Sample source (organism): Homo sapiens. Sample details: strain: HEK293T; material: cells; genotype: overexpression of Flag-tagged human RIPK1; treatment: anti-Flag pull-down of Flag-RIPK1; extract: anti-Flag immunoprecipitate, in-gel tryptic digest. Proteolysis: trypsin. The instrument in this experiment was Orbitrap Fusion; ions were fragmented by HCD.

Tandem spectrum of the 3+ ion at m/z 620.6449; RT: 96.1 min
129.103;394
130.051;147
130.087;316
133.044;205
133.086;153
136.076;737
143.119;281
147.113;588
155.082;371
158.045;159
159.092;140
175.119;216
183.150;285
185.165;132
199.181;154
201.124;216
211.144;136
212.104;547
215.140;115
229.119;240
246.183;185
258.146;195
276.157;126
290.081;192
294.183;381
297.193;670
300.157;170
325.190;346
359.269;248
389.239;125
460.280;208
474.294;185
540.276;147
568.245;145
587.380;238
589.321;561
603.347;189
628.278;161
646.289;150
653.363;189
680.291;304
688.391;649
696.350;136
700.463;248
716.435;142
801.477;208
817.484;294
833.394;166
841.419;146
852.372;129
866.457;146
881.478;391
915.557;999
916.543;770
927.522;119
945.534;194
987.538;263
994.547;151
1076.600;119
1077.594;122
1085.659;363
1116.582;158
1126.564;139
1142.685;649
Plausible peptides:
- EQDWDQIQTIDSLLR, probability 0.90
Error: +3.6 ppm
Share of listed intensity explained: 7%
Bond coverage: 5 of 14
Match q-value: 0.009
Protein's organism: Homo sapiens
Stretches of unproven order: E1-I7, D11-L14
Fragment assignments: {"y7": 817.484, "y1": 175.119, "y8": 945.534, "y5": 603.347, "y6": 716.435, "W immonium": 159.092, "y8-H2O": 927.522}